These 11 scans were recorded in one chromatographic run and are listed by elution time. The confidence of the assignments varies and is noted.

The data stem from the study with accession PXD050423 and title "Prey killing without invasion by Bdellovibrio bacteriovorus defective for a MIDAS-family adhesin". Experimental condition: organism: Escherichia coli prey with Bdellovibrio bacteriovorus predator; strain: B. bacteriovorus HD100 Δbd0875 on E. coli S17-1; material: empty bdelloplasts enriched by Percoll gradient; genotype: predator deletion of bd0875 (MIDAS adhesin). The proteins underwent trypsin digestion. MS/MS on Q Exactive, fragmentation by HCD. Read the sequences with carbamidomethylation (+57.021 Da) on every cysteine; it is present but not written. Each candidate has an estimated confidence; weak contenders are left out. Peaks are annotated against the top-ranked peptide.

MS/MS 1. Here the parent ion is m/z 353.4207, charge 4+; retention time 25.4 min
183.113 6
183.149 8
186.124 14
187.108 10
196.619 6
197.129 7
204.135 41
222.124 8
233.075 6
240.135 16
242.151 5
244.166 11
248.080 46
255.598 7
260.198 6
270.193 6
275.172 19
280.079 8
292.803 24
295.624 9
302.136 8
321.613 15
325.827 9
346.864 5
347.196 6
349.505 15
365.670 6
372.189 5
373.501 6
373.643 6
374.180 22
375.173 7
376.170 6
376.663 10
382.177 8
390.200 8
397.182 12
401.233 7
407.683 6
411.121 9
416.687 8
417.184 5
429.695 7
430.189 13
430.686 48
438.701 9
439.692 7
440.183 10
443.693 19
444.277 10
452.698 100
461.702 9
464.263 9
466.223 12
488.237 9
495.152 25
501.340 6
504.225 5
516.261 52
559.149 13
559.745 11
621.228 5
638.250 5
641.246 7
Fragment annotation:
y2	204.135
y3	275.172
y4	390.200
b7^2	461.702
y2-18	186.124
y2-17	187.108
y4-18	372.189
y6-18	638.250
y7-18^2	376.170
y7-17^2	376.663
b2-18	240.135
b7-18^2	452.698
b9-18^2	559.745
Rank 1: EKPTWLEVDAGK + a calcium ion in place of two protons (+37.947 Da) (site open)
Confidence in the match: tentative, 40%
Other candidates: other (tentative, 60%)

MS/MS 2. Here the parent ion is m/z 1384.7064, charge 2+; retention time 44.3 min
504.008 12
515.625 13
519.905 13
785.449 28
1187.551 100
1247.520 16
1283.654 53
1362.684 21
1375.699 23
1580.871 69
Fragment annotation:
y7	785.449
y12	1283.654
y15	1580.871
b11	1187.551
p-17^2	1375.699
Rank 1: LGNTRPCTTADLALPGSQEPAEVTLR at M+1
Confidence in the match: tentative, 60%
Other candidates: other (tentative, 40%)

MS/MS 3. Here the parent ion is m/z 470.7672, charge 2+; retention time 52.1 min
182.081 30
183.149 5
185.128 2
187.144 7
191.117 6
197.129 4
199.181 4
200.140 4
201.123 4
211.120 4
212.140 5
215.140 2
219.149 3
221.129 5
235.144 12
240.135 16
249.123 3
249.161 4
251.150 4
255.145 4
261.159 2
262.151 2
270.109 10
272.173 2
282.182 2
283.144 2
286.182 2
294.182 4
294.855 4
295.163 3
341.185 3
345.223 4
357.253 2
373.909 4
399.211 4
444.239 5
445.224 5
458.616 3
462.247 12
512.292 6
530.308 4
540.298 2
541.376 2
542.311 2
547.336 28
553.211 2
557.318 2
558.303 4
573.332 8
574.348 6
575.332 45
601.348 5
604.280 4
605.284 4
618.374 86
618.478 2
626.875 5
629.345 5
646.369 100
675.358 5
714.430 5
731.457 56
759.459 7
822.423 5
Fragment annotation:
y1	182.081
y2	295.163
b4	462.247
b5	575.332
b6	646.369
b7	759.459
b2-17	211.120
b4-18	444.239
b4-17	445.224
b5-18	557.318
b5-17	558.303
b6-17	629.345
a5	547.336
a6	618.374
a7	731.457
Rank 1: RAFSLAIY
Confidence in the match: fairly confident, 95%
Modifications: none
Mass error: +2.2 ppm
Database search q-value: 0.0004

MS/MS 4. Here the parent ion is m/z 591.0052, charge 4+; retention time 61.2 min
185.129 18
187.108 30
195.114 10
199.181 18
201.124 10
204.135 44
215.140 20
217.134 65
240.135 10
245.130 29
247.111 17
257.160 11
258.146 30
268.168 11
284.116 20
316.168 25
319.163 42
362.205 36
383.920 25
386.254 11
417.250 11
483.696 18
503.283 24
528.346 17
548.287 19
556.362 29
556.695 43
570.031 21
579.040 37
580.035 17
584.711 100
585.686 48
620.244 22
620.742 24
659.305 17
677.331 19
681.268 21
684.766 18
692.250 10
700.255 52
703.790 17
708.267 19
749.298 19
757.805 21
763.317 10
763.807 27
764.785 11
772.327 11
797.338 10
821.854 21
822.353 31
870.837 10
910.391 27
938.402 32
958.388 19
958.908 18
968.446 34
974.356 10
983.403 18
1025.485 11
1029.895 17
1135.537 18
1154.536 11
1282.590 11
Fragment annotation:
y3	362.205
y4	548.287
y5	677.331
y10^2	703.790
y11^2	772.327
y12^2	821.854
y15^2	958.388
y2-18	257.160
y2-17	258.146
y11-18^2	763.317
y11-17^2	763.807
y16-17^2	1029.895
b3-18	268.168
y12^2 M+1	822.353
Rank 1: TAICGTDVHIYNWDEWSQK, carrying a calcium ion in place of two protons (+37.947 Da) at an undetermined site
Confidence in the match: tentative, 40%
Other candidates: other (tentative, 60%)

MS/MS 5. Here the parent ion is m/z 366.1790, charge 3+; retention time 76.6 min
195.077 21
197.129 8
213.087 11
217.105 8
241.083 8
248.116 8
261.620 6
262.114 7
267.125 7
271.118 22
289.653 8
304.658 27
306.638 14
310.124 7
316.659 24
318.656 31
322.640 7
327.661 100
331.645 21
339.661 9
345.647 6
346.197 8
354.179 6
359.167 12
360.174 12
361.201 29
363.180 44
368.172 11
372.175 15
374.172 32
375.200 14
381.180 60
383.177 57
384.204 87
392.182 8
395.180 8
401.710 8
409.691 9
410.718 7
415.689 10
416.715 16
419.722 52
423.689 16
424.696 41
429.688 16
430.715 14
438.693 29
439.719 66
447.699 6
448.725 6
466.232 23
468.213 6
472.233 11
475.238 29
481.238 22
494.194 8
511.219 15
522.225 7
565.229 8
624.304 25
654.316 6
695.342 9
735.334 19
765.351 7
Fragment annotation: nothing assigned
Rank 1: no peptide assigned

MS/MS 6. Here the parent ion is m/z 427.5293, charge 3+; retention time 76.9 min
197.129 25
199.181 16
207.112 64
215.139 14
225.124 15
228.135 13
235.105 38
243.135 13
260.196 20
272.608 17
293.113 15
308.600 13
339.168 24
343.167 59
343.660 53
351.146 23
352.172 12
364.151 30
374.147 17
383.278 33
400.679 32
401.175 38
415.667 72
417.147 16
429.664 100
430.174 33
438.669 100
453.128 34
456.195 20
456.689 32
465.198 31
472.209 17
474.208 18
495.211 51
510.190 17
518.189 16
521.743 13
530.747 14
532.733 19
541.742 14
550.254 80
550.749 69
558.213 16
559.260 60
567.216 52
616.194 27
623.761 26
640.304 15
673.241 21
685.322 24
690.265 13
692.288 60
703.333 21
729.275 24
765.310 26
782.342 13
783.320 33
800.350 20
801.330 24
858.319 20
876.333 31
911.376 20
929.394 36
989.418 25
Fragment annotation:
y2	260.196
y7^2	474.208
y8^2	530.747
y9^2	559.260
b5	616.194
y6-18	800.350
y6-17	801.330
y6-18^2	400.679
y6-17^2	401.175
y7-18	929.394
y7-18^2	465.198
y8-18^2	521.743
y9-18^2	550.254
y9-17^2	550.749
internal-GIED[Cation:Ca]	453.128
Rank 1: YGIEDYLEIK with a calcium ion in place of two protons (+37.947 Da); the site is not settled
Confidence in the match: fairly confident, 90%

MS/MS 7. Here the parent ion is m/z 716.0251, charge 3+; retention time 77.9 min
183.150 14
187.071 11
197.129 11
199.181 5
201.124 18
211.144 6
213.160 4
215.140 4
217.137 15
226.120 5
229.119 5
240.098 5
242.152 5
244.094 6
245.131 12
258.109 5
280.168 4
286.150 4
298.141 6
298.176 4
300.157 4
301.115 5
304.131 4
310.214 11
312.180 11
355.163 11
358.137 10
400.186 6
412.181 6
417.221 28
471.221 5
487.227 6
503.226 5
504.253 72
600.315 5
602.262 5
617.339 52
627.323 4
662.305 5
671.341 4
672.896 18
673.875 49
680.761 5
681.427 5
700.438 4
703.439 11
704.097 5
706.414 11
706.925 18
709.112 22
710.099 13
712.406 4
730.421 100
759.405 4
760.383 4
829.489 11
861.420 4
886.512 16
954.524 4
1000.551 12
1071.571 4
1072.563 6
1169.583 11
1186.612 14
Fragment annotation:
y4	417.221
y5	504.253
y6	617.339
y7	730.421
y8	829.489
y9	886.512
y10	1000.551
y12	1186.612
y2-17	286.150
y5-17	487.227
y6-17	600.315
y7-18	712.406
y12-17	1169.583
internal-GE	187.071
internal-TV	201.124
internal-VI	213.160
internal-LD	229.119
internal-EN	244.094
internal-IGE	300.157
internal-GEN	301.115
internal-GENG	358.137
internal-DNGL	400.186
Rank 1: MDNGLDTVIGENGVLLSGGQR at M+1
Confidence in the match: leaning, 70%
Other candidates: MDN[Deamidated]GLDTVIGENGVLLSGGQR (doubtful, 20%)
Deamidation and a 13C precursor both add about 1 Da.

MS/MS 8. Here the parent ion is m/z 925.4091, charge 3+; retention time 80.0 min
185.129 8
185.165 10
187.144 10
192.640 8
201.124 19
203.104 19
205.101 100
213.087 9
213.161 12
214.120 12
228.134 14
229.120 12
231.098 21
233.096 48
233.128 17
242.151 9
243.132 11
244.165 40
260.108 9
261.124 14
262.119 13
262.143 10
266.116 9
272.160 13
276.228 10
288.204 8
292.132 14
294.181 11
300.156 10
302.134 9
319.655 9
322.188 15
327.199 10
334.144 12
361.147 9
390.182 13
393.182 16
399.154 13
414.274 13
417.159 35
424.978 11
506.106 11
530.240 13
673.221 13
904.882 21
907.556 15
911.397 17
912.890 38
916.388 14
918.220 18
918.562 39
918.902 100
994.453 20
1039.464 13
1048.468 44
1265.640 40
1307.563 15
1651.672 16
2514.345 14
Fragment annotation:
y2	262.143
y3	393.182
y4	530.240
y7	911.397
y8	1048.468
y11	1307.563
y14	1651.672
b2	233.096
b3	334.144
y5-18^2	292.132
a2	205.101
internal-ADI	300.156
internal-TEA	302.134
internal-TEAD	417.159
Rank 1: TMTEADIVNFACLSGDHFYAHMDK at M+1
Confidence in the match: fairly confident, 90%
Modifications: only the fixed ones
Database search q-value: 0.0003

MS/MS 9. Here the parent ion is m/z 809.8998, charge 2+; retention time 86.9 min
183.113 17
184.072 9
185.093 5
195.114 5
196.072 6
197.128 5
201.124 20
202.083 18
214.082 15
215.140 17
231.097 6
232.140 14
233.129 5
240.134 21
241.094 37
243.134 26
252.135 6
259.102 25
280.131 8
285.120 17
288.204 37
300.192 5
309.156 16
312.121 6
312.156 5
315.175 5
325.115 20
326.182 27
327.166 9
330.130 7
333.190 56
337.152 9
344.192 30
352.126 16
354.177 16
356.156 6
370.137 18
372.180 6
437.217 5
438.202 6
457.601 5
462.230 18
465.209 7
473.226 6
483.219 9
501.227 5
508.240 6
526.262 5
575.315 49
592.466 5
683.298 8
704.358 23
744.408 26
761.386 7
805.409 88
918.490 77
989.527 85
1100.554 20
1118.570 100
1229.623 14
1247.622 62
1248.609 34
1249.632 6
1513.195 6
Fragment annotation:
y2	232.140
y3	333.190
y4	462.230
y5	575.315
y6	704.358
y7	805.409
y8	918.490
y9	989.527
y10	1118.570
y11	1247.622
b4	259.102
b6	501.227
y3-18	315.175
y10-18	1100.554
b4-18	241.094
b5-18	354.177
b6-18	483.219
b8-18	683.298
internal-SL-18	183.113
internal-GGS-18	184.072
internal-LT-18	197.128
internal-SL	201.124
internal-GGS	202.083
internal-LT	215.140
internal-TE	231.097
internal-LE	243.134
internal-EEA-18	312.121
internal-EEA	330.130
internal-LEE	372.180
internal-TELE	473.226
Rank 1: GGGSLEEALTELETGR
Confidence in the match: confident, 98%
Modifications: none
Mass error: +0.3 ppm
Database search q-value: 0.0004

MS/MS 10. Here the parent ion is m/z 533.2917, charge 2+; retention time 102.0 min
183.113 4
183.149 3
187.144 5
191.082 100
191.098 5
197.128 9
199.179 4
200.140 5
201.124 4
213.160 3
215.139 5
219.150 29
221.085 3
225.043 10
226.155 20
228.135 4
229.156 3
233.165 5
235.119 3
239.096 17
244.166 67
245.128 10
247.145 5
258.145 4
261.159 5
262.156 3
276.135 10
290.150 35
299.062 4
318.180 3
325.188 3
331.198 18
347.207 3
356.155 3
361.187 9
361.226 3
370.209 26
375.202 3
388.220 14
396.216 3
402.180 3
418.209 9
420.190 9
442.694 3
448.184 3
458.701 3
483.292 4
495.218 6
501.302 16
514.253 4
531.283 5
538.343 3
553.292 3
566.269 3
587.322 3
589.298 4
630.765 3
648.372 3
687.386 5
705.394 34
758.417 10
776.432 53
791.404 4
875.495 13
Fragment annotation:
y2	244.166
y3	331.198
y4	388.220
y5	501.302
y6	648.372
y7	705.394
y8	776.432
y9	875.495
b1	191.082
b2	290.150
b3	361.187
b4	418.209
y2-18	226.155
y4-18	370.209
y5-18	483.292
y7-18	687.386
y8-18	758.417
a2	262.156
internal-VAG	228.135
internal-FI-28	233.165
internal-IGS	258.145
internal-FI	261.159
internal-AGF	276.135
internal-GFI	318.180
internal-VAGF	375.202
Rank 1: [Carbamyl]-FVAGFIGSPK
Confidence in the match: fairly confident, 90%
Modifications: carbamylation on the N-terminus
Mass error: +3.2 ppm
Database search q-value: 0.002

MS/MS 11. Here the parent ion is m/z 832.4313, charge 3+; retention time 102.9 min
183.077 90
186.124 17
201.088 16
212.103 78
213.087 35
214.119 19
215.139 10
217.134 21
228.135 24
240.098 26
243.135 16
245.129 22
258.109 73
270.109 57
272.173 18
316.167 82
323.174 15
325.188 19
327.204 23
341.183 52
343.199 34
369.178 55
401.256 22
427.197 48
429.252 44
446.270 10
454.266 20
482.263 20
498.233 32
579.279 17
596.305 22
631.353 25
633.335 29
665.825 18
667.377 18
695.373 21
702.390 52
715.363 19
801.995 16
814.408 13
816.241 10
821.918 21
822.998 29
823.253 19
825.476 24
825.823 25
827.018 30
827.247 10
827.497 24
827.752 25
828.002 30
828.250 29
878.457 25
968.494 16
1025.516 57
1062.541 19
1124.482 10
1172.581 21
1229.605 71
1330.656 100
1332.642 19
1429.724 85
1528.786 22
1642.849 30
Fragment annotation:
y4	446.270
y6	631.353
y7	702.390
y9	968.494
y10	1025.516
y11	1172.581
y12	1229.605
y13	1330.656
y13^2	665.825
y14	1429.724
y14^2	715.363
y15	1528.786
y16	1642.849
y16^2	821.918
y17^2	878.457
y21^2	1062.541
b2	201.088
b3	258.109
y2-17	245.129
y4-17	429.252
y8-17	814.408
b2-18	183.077
b3-18	240.098
internal-NV-28	186.124
internal-PD	213.087
internal-NV	214.119
internal-LN	228.135
internal-PDG	270.109
internal-VLN	327.204
internal-PDGV	369.178
internal-PDGVL	482.263
internal-PDGVLN	596.305
Rank 1: EAGLPDGVLNVVTGFGHEAGQALSR at M+1
Confidence in the match: confident, 99%
Modifications: none
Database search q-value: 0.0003